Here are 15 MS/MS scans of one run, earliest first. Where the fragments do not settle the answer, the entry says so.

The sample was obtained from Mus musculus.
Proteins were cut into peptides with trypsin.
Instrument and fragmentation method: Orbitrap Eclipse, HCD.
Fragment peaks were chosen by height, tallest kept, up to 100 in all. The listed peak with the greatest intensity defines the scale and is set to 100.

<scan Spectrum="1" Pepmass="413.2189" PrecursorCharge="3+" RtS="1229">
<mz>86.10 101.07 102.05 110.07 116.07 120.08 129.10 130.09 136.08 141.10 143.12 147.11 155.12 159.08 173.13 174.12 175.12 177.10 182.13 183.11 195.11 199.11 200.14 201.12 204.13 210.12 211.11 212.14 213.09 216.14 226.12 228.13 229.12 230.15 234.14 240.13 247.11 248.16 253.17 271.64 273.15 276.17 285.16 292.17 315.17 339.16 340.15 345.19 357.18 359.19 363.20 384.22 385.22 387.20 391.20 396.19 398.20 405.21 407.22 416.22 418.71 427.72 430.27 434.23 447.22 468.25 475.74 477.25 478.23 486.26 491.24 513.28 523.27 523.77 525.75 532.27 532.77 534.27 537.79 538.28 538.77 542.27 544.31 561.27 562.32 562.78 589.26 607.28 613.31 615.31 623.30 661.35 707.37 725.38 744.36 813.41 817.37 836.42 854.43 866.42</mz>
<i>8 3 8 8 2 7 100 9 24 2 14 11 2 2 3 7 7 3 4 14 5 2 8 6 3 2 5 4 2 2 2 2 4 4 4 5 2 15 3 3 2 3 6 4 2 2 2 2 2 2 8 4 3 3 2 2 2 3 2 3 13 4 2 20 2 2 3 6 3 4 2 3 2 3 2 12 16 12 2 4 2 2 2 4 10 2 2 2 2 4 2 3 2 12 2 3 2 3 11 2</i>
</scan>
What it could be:
* (cam)-VQVEYKGETK (favoured)
Measured neutral mass: 1236.635 Da
Marked peaks:
mz,ion
147.11,y1
248.16,y2
434.23,y4
562.32,y5
725.38,y6
363.20,y6²⁺
854.43,y7
427.72,y7²⁺
477.25,y8²⁺
285.16,b2
384.22,b3
130.09,y1-NH3
230.15,y2-H2O
116.07,y2-NH3²⁺
359.19,y3-H2O
416.22,y4-H2O
544.31,y5-H2O
273.15,y5-NH3²⁺
707.37,y6-H2O
836.42,y7-H2O
418.71,y7-H2O²⁺
532.27,y9-H2O²⁺
532.77,y9-NH3²⁺
129.10,a1
407.22,parent-H2O³⁺
200.14,internal QV-CO
201.12,internal VE-CO
211.11,internal VE-H2O
228.13,internal QV
229.12,internal VE
292.17,internal YK
315.17,internal KGE
339.16,internal QVE-H2O
357.18,internal QVE
478.23,internal EYKG
101.07,immonium Q
102.05,immonium E
136.08,immonium Y

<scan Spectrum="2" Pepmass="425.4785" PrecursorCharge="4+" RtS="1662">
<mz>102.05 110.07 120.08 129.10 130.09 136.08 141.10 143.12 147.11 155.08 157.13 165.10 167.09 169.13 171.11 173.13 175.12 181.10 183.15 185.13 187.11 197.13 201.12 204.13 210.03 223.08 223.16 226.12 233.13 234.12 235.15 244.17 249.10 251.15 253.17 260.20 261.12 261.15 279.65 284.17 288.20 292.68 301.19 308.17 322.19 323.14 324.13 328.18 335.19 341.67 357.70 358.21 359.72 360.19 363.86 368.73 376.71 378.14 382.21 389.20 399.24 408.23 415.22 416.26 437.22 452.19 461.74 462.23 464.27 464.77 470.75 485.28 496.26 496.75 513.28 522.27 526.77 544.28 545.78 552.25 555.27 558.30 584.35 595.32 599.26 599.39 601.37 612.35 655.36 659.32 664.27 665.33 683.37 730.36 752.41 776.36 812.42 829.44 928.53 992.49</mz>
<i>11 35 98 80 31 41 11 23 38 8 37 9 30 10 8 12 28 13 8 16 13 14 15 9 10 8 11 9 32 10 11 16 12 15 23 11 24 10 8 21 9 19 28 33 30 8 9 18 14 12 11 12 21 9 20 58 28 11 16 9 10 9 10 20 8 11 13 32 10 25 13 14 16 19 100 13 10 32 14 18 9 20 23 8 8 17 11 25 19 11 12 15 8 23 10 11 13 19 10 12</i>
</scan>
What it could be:
* LRENVFQEH(cam)QTLK (uncertain)
* LRENVFQE(cam)HQTLK (outside chance)
Measured neutral mass: 1697.885 Da
Marked peaks under the best match:
mz,ion
147.11,y1
260.20,y2
812.42,y6
470.75,y7²⁺
544.28,y8²⁺
399.24,b3
513.28,b4
612.35,b5
129.10,y1-H2O
130.09,y1-NH3
461.74,y7-H2O²⁺
462.23,y7-NH3²⁺
253.17,b2-NH3
382.21,b3-NH3
496.26,b4-NH3
595.32,b5-NH3
485.28,a4
584.35,a5
452.19,internal QEH(cam)
599.26,internal FQEH(cam)
102.05,immonium E
110.07,immonium H
120.08,immonium F

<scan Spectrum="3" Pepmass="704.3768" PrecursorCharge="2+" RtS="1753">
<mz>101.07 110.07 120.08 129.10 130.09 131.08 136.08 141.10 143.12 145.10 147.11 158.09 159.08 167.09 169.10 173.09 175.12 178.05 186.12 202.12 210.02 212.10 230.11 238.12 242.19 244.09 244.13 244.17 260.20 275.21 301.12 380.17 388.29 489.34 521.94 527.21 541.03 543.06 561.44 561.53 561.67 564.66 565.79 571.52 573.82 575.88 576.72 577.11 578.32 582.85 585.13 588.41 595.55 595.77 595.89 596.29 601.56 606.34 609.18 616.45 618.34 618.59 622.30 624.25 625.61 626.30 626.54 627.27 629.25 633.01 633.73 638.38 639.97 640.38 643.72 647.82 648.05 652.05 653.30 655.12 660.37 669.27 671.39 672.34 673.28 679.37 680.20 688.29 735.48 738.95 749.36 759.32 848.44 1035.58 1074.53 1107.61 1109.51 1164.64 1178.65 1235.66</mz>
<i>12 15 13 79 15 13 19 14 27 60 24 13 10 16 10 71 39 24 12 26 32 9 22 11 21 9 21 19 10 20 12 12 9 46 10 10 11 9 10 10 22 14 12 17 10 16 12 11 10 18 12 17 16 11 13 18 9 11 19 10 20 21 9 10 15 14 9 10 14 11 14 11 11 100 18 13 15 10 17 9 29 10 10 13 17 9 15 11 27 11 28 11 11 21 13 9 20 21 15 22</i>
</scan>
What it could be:
* TAAENE(cam)FVTLKK (favoured)
Measured neutral mass: 1406.739 Da
Marked peaks:
mz,ion
147.11,y1
275.21,y2
388.29,y3
489.34,y4
588.41,y5
735.48,y6
1035.58,y8
1164.64,y9
1235.66,y10
618.34,y10²⁺
173.09,b2
244.13,b3
673.28,b6
129.10,y1-H2O
130.09,y1-NH3
573.82,y9-H2O²⁺
145.10,a2
120.08,immonium F

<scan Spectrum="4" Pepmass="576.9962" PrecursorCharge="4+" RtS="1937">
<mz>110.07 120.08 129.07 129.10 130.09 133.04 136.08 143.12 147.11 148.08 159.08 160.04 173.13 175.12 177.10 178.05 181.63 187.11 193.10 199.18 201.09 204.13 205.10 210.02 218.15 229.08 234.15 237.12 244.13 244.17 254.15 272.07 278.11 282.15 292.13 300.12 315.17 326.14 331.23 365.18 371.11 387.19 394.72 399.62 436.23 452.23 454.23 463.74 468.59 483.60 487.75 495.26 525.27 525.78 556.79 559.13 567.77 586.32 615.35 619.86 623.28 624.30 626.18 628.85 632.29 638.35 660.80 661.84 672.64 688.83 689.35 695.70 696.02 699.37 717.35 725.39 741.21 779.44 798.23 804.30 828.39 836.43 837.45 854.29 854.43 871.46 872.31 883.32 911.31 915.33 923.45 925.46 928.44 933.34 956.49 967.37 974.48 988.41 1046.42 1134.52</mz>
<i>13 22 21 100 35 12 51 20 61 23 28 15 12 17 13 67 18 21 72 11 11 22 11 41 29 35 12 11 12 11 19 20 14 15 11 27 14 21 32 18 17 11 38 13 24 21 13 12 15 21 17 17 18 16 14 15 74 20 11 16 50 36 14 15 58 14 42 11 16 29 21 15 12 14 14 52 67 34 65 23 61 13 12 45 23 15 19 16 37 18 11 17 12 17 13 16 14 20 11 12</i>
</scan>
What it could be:
* EC(cam)C(cam)HGDLLE(cam)C(cam)ADDRADLAK (uncertain)
* EC(cam)C(cam)H(cam)GDLLEC(cam)ADDRADLAK (outside chance)
* EC(cam)C(cam)HGD(cam)LLEC(cam)ADDRADLAK (outside chance)
Measured neutral mass: 2303.956 Da
Marked peaks under the best match:
mz,ion
147.11,y1
218.15,y2
331.23,y3
394.72,y7²⁺
452.23,y8²⁺
487.75,y9²⁺
1134.52,y10
567.77,y10²⁺
660.80,y11²⁺
928.44,y16²⁺
672.64,y17³⁺
872.31,b7
129.10,y1-H2O
130.09,y1-NH3
272.07,b2-H2O
626.18,b5-H2O
741.21,b6-H2O
371.11,b6-H2O²⁺
854.29,b7-H2O
967.37,b8-H2O
110.07,immonium H
133.04,immonium C(cam)

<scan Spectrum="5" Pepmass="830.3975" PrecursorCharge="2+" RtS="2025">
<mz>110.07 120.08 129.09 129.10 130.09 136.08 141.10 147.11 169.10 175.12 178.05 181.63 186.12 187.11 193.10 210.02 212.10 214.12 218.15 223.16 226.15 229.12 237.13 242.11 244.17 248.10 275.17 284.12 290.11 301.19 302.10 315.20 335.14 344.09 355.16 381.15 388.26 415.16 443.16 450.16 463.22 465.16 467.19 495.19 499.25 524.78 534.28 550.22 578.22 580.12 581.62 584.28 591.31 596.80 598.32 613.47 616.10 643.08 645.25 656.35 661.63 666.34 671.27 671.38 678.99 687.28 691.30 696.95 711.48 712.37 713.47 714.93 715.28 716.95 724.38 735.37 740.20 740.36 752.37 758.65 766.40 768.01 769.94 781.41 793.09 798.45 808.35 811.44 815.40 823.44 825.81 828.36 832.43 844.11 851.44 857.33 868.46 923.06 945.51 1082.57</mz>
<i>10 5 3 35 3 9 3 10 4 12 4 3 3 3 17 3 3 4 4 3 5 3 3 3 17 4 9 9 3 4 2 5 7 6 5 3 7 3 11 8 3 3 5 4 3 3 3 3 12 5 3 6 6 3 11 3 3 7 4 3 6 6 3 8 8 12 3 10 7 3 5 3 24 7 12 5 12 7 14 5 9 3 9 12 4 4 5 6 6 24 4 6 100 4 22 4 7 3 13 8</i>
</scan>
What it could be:
* (cam)-YNDQHIPGSPFTAR (favoured)
Measured neutral mass: 1658.780 Da
Marked peaks:
mz,ion
175.12,y1
735.37,y7
832.43,y8
945.51,y9
1082.57,y10
335.14,b2
450.16,b3
578.22,b4
715.28,b5
828.36,b6
815.40,y8-NH3
596.80,y11-H2O²⁺
193.10,a1
550.22,a4
687.28,a5
242.11,internal PGS
495.19,internal NDQH
110.07,immonium H
120.08,immonium F
136.08,immonium Y

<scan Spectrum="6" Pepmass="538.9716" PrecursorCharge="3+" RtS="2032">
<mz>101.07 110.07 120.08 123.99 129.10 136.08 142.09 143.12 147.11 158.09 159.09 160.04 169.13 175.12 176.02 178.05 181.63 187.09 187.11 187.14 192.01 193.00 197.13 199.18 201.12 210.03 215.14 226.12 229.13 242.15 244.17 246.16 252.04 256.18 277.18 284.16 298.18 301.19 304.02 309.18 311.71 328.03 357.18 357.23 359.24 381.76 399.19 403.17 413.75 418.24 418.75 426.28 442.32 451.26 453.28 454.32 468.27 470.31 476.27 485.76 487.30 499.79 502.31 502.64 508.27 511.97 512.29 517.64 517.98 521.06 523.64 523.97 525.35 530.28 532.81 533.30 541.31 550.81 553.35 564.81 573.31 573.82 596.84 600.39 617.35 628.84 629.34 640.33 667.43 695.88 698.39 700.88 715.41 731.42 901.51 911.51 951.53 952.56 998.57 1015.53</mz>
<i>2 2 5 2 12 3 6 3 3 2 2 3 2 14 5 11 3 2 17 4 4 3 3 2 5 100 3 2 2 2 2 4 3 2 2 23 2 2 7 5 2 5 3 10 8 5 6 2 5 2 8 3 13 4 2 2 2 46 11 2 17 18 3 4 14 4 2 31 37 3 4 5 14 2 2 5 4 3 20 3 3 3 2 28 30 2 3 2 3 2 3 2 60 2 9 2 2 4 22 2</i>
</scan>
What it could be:
* RVTIM(ox)PK(cm)DIQLAR (favoured)
Measured neutral mass: 1613.893 Da
Marked peaks:
mz,ion
175.12,y1
246.16,y2
359.24,y3
487.30,y4
600.39,y5
715.41,y6
901.51,y7
451.26,y7²⁺
998.57,y8
499.79,y8²⁺
256.18,b2
357.23,b3
470.31,b4
617.35,b5
309.18,b5²⁺
1015.53,b8
508.27,b8²⁺
564.81,b9²⁺
628.84,b10²⁺
158.09,y1-NH3
229.13,y2-NH3
698.39,y6-NH3
120.08,b2-NH3²⁺
553.35,b5-CH4SO
951.53,b8-CH4SO
442.32,a4
517.64,parent-CH4SO³⁺
533.30,parent-NH3³⁺
357.18,internal DIQ
399.19,internal PK(cm)D
640.33,internal PK(cm)DIQ
101.07,immonium Q
517.98,parent-CH4SO³⁺ 13C
629.34,b10²⁺ 13C

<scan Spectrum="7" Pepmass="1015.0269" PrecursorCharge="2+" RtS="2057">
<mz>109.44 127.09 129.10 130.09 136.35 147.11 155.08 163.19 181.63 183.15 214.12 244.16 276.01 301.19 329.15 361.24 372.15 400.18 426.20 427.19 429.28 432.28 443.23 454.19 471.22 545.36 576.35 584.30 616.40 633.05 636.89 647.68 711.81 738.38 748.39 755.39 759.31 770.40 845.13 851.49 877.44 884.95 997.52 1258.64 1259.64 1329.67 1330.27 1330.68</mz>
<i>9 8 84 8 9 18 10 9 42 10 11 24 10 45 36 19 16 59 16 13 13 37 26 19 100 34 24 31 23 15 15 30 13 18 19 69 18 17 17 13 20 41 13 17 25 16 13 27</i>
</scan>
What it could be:
* VKGDLDAAGPNLEGDFKGPK picked at isotope +1 (probable)
Elemental formula: C89H142N24O30 | Share of listed intensity explained: 30% | Cleavages seen: 9 of 19 | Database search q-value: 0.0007 | Measured neutral mass: 2028.039 Da (M+1 peak)
Marked peaks:
mz,ion
147.11,y1
244.16,y2
301.19,y3
429.28,y4
576.35,y5
748.39,y7
877.44,y8
1258.64,y12
1329.67,y13
770.40,b8
129.10,y1-H2O
130.09,y1-NH3
1259.64,y12 13C
1330.68,y13 13C

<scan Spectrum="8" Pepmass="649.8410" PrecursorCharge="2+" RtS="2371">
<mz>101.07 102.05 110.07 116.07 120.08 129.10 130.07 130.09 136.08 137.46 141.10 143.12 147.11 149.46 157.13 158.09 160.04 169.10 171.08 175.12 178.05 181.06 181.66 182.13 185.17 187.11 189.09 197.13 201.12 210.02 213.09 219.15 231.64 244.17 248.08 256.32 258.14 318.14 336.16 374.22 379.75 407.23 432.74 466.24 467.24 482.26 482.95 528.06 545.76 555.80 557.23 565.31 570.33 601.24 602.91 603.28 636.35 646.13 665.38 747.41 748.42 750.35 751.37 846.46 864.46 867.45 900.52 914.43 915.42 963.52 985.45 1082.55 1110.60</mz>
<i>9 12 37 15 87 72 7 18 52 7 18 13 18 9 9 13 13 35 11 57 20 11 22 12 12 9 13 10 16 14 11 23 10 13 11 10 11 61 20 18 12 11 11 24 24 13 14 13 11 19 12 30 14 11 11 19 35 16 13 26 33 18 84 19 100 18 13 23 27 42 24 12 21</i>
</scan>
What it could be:
* STFVLDE(cam)FKR (uncertain)
* STFVLDEFK(cam)R (outside chance)
Measured neutral mass: 1297.667 Da
Marked peaks under the best match:
mz,ion
175.12,y1
636.35,y4
751.37,y5
864.46,y6
432.74,y6²⁺
963.52,y7
482.26,y7²⁺
1110.60,y8
555.80,y8²⁺
189.09,b2
336.16,b3
158.09,y1-NH3
171.08,b2-H2O
318.14,b3-H2O
120.08,immonium F

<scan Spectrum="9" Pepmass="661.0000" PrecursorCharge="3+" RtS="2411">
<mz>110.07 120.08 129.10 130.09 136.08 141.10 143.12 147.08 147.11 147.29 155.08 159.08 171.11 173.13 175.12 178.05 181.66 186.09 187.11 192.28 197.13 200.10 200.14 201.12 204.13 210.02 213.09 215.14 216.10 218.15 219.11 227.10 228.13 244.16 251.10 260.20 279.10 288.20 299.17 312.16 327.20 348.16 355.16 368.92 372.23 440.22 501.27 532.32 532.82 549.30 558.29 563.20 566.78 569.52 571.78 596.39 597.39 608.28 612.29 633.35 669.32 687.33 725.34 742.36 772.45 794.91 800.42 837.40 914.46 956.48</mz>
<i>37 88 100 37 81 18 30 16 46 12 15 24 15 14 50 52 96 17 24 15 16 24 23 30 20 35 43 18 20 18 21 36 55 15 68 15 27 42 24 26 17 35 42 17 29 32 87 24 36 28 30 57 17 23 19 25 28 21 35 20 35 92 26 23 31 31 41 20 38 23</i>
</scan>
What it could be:
* VQANLDTPDINIEGPE(cam)AK (favoured)
* VQANLDTPDINIE(cam)GPEAK (outside chance)
Measured neutral mass: 1979.978 Da
Marked peaks under the best match:
mz,ion
147.11,y1
218.15,y2
501.27,y4
558.29,y5
687.33,y6
800.42,y7
914.46,y8
571.78,y10²⁺
228.13,b2
299.17,b3
742.36,b7
129.10,y1-H2O
130.09,y1-NH3
201.12,y2-NH3
669.32,y6-H2O
725.34,b7-NH3
200.14,a2
355.16,internal PE(cam)A
440.22,internal PDIN

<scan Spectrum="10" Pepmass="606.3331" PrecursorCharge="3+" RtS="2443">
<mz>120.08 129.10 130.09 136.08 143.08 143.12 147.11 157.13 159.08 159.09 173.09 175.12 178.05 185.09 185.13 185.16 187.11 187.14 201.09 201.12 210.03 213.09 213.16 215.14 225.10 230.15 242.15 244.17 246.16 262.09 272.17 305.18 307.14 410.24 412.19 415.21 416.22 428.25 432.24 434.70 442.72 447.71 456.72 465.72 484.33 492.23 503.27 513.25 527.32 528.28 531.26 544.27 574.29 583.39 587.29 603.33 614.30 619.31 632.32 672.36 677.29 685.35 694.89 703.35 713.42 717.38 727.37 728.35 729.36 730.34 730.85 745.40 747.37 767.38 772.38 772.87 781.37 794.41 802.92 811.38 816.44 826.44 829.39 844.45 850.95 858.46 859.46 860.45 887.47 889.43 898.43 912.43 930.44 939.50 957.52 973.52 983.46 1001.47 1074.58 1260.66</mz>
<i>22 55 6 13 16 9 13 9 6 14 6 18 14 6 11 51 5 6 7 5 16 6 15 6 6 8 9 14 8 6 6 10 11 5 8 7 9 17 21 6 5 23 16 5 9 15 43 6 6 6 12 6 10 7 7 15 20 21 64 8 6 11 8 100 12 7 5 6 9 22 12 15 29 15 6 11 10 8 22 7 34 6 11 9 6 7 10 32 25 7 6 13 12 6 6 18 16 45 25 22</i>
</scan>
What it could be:
* VLDTKWTLLQE(cam)QGTK (favoured)
Measured neutral mass: 1815.977 Da
Marked peaks:
mz,ion
147.11,y1
305.18,y3
619.31,y5
747.37,y6
860.45,y7
973.52,y8
1074.58,y9
1260.66,y10
694.89,y11²⁺
745.40,y12²⁺
802.92,y13²⁺
859.46,y14²⁺
213.16,b2
844.45,b7
129.10,y1-H2O
130.09,y1-NH3
230.15,y2-H2O
416.22,y4-NH3
729.36,y6-H2O
730.34,y6-NH3
794.41,y13-NH3²⁺
850.95,y14-NH3²⁺
826.44,b7-H2O
185.16,a2
159.09,immonium W

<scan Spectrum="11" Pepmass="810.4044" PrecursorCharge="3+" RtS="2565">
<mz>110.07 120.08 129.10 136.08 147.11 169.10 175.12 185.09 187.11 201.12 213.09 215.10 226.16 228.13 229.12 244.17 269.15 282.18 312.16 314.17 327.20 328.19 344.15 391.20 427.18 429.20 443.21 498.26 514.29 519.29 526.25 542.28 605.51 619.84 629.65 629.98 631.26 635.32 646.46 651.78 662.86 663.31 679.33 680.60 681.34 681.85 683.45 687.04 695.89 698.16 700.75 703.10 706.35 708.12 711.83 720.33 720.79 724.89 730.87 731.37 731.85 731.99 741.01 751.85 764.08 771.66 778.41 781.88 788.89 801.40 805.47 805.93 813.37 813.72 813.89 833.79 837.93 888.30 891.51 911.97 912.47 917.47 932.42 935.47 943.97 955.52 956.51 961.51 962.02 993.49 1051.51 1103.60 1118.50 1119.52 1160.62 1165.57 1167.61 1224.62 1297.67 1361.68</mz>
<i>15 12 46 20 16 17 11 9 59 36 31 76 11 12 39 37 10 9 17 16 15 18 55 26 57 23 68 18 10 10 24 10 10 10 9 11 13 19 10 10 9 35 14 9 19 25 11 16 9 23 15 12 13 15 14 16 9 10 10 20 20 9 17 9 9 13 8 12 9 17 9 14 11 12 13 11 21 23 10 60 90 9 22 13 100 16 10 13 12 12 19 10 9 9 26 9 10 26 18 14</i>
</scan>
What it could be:
* VDIDVPDVDVHGPDWHLKM(ox)PK picked at isotope +1 (secure)
Elemental formula: C109H166N28O33S | Share of listed intensity explained: 57% | Cleavages seen: 14 of 20 | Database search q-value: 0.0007 | Measured neutral mass: 2428.191 Da (M+1 peak)
Marked peaks:
mz,ion
147.11,y1
244.17,y2
391.20,y3
519.29,y4
955.52,y7
1167.61,y9
1224.62,y10
1361.68,y11
681.34,y11²⁺
730.87,y12²⁺
837.93,y14²⁺
943.97,y16²⁺
993.49,y17²⁺
215.10,b2
328.19,b3
443.21,b4
542.28,b5
129.10,y1-H2O
226.16,y2-H2O
327.20,y3-CH4SO
1103.60,y9-CH4SO
1160.62,y10-CH4SO
805.93,y14-CH4SO²⁺
911.97,y16-CH4SO²⁺
935.47,y16-NH3²⁺
187.11,a2
514.29,a5
312.16,internal DVP
314.17,internal VDV
344.15,internal DID
427.18,internal DVPD
429.20,internal DVDV
526.25,internal PDVDV
663.31,internal PDVDVH
110.07,immonium H
681.85,y11²⁺ 13C
731.37,y12²⁺ 13C
912.47,y16-CH4SO²⁺ 13C

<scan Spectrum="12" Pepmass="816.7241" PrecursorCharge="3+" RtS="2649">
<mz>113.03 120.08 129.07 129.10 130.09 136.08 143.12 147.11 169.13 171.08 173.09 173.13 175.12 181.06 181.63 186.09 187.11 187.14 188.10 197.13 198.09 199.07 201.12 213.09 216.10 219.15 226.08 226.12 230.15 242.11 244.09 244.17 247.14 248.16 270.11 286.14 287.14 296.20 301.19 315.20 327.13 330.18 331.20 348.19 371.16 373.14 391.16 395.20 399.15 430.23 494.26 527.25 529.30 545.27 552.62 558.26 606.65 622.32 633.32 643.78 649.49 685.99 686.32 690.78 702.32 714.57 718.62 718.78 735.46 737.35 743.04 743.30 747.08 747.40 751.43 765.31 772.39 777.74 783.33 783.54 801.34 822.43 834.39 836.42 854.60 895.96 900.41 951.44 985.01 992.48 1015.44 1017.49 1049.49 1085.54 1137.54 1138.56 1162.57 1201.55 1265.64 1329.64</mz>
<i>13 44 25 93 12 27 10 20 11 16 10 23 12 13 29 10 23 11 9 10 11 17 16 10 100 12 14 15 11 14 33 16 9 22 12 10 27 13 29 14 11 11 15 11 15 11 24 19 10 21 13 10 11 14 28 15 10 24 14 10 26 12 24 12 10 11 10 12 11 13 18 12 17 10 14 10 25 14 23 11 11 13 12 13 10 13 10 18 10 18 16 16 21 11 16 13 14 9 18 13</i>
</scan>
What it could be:
* TNAENEFVTIKK(cm)DVDGAYM(ox)TK (favoured)
Measured neutral mass: 2447.150 Da
Marked peaks:
mz,ion
147.11,y1
248.16,y2
395.20,y3
558.26,y4
686.32,y6
801.34,y7
900.41,y8
1015.44,y9
1201.55,y10
1329.64,y11
772.39,y13²⁺
216.10,b2
287.14,b3
129.10,y1-H2O
130.09,y1-NH3
230.15,y2-H2O
331.20,y3-CH4SO
494.26,y4-CH4SO
622.32,y6-CH4SO
737.35,y7-CH4SO
783.33,y7-H2O
836.42,y8-CH4SO
951.44,y9-CH4SO
1137.54,y10-CH4SO
1265.64,y11-CH4SO
198.09,b2-H2O
199.07,b2-NH3
270.11,b3-NH3
399.15,b4-NH3
188.10,a2
244.09,internal DGA
330.18,internal FVT-H2O
348.19,internal FVT
373.14,internal ENE
391.16,internal NEF
430.23,internal KK(cm)D
529.30,internal KK(cm)DV
120.08,immonium F
136.08,immonium Y

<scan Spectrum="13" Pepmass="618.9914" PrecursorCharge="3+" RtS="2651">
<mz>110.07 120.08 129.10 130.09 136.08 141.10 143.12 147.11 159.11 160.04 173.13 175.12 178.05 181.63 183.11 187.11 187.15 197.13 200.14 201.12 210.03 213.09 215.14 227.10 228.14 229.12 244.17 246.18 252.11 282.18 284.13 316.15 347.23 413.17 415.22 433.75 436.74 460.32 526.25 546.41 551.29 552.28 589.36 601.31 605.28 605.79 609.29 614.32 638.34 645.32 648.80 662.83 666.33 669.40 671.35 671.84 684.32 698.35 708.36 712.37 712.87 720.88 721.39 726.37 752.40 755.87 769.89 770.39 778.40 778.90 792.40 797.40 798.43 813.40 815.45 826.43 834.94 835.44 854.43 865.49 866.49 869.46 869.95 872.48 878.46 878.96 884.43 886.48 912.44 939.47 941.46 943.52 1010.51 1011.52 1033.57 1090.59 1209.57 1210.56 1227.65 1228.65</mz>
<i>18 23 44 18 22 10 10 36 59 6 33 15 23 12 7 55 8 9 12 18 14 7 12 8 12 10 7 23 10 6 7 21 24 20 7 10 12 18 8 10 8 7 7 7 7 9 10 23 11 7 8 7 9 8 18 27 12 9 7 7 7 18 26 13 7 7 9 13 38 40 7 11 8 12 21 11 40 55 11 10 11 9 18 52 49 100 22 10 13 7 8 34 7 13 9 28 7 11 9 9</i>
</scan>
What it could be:
* VSLDVNHFAPE(cam)ELTVK (favoured)
Measured neutral mass: 1853.952 Da
Marked peaks:
mz,ion
147.11,y1
246.18,y2
347.23,y3
460.32,y4
589.36,y5
872.48,y7
436.74,y7²⁺
943.52,y8
1090.59,y9
1227.65,y10
614.32,y10²⁺
671.35,y11²⁺
720.88,y12²⁺
778.40,y13²⁺
834.94,y14²⁺
878.46,y15²⁺
187.11,b2
415.22,b4
129.10,y1-H2O
130.09,y1-NH3
662.83,y11-NH3²⁺
712.37,y12-NH3²⁺
769.89,y13-NH3²⁺
826.43,y14-NH3²⁺
869.46,y15-H2O²⁺
869.95,y15-NH3²⁺
282.18,b3-H2O
159.11,a2
173.13,internal SL-CO
183.11,internal SL-H2O
187.15,internal LT-CO
197.13,internal LT-H2O
201.12,internal SL
215.14,internal LT
229.12,internal LD
252.11,internal NH
284.13,internal PE(cam)
316.15,internal SLD
413.17,internal PE(cam)E
526.25,internal PE(cam)EL
726.37,internal PE(cam)ELTV
110.07,immonium H
120.08,immonium F
671.84,y11²⁺ 13C
712.87,y12-NH3²⁺ 13C
721.39,y12²⁺ 13C
770.39,y13-NH3²⁺ 13C
778.90,y13²⁺ 13C
835.44,y14²⁺ 13C
878.96,y15²⁺ 13C
1228.65,y10 13C

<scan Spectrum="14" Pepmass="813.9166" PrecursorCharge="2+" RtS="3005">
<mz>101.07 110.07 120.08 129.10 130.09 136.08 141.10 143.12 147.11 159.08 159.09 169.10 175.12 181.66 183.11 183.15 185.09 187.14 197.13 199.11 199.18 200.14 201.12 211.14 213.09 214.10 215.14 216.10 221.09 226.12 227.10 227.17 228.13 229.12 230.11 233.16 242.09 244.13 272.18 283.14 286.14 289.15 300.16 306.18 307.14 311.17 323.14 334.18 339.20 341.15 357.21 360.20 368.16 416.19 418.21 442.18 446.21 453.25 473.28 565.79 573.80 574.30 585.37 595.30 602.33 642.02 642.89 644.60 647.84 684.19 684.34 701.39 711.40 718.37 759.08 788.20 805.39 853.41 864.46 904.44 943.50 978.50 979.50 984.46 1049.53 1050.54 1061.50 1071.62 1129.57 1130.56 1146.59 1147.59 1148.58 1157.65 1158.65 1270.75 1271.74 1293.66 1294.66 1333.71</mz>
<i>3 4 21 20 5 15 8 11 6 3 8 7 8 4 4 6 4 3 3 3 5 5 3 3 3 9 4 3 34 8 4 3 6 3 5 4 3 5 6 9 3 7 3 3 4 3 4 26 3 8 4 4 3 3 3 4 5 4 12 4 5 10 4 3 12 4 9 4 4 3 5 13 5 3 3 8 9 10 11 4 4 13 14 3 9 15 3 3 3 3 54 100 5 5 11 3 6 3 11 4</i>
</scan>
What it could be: no peptide assigned
Measured neutral mass: 1625.819 Da

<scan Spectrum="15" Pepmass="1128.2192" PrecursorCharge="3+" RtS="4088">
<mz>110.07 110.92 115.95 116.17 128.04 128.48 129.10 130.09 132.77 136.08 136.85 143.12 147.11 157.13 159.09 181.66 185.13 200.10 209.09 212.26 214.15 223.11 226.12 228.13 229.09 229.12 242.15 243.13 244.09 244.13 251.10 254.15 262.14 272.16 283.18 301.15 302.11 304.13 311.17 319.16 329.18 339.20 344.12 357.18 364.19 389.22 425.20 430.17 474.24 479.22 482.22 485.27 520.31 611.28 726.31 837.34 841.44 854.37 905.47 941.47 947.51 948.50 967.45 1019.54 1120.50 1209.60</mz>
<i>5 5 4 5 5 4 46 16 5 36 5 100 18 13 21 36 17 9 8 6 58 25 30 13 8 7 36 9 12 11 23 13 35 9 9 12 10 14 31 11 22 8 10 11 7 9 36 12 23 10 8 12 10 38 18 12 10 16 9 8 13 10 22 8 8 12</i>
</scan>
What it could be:
* (cam)-LASYLDKVQALEEANNDLENKIQDWYDK (outside chance)
Measured neutral mass: 3381.636 Da
Marked peaks:
mz,ion
147.11,y1
262.14,y2
425.20,y3
611.28,y4
726.31,y5
854.37,y6
967.45,y7
1209.60,y9
242.15,b2
329.18,b3
947.51,b8
129.10,y1-H2O
130.09,y1-NH3
244.13,y2-H2O
837.34,y6-NH3
311.17,b3-H2O
474.24,b4-H2O
143.12,a1
214.15,a2
157.13,internal AL-CO
185.13,internal AL
200.10,internal QA
223.11,internal SY-CO
228.13,internal VQ
229.09,internal NN
229.12,internal LD
243.13,internal LE
244.09,internal EN
251.10,internal SY
302.11,internal DW
344.12,internal NND
357.18,internal LEN
364.19,internal SYL
430.17,internal QDW
479.22,internal SYLD
485.27,internal LENK
136.08,immonium Y
159.09,immonium W